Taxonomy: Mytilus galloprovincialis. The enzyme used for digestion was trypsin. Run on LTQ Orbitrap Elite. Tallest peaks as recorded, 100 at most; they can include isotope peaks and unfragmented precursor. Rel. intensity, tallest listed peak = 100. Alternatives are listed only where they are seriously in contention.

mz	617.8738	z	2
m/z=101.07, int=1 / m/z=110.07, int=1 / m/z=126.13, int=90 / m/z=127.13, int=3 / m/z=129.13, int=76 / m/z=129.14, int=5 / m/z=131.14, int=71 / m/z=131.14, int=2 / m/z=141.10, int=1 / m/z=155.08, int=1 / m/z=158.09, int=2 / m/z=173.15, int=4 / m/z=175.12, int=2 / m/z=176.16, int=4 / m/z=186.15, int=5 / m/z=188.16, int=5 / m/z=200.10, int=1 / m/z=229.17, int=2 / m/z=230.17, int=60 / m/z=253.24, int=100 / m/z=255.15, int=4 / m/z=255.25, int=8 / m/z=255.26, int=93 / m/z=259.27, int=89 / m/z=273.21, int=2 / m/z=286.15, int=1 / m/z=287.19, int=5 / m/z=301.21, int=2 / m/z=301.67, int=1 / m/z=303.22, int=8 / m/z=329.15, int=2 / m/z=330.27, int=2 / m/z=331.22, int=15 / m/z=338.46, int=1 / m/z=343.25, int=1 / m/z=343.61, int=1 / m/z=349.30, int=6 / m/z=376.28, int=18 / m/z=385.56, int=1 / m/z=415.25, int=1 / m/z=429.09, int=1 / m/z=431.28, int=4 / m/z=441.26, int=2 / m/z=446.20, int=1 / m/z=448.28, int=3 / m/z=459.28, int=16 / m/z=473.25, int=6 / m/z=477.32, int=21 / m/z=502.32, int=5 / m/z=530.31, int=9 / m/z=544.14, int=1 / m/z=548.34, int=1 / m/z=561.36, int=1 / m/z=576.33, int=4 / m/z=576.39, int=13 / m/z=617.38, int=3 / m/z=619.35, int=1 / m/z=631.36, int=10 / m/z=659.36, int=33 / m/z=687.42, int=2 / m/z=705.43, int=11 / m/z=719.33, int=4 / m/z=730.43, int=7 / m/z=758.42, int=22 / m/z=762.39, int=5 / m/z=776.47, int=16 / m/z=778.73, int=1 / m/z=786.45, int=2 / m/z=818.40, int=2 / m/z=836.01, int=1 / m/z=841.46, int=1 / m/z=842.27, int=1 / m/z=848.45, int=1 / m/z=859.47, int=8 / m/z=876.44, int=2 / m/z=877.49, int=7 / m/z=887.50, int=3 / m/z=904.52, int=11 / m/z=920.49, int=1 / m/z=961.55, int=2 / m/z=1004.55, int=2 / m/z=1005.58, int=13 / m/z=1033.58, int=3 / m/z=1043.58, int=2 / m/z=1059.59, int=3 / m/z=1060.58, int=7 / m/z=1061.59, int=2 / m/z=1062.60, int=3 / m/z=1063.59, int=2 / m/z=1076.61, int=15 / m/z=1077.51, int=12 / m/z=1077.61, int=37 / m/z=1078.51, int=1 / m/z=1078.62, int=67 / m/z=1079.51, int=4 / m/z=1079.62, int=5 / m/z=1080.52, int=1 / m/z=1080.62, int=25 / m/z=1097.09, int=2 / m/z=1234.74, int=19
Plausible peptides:
1) (tmt)-TQAEVTK(tmt), very high
Calculated mass: 1233.7334 Da; Backbone bonds with an ion: 6 of 6; Source protein: Tektin (MGAL_10B089700, A0A8B6FPY5); Taxon: Mytilus galloprovincialis
Matched peaks: 101.07 is imm. Q, 126.13 is reporter, 127.13 is reporter, 129.13 is reporter, 129.14 is reporter, 131.14 is reporter, 131.14 is reporter, 230.17 is whole tag, 303.22 is a1, 329.15 is internal QAE, 331.22 is b1, 376.28 is y1, 431.28 is a2, 441.26 is b2-H2O, 459.28 is b2, 477.32 is y2, 502.32 is a3, 530.31 is b3, 576.39 is y3, 631.36 is a4, 659.36 is b4, 687.42 is y4-H2O, 705.43 is y4, 730.43 is a5, 758.42 is b5, 776.47 is y5, 841.46 is b6-H2O, 859.47 is b6, 887.50 is y6-NH3, 904.52 is y6, 1234.74 is parent
Another precursor seems to contribute: (tmt)-AFQADNSPR (2+, m/z 617.82): 175.12 is y1, 448.28 is b2, 473.25 is y4, 576.33 is b3, 762.39 is b5, 876.44 is b6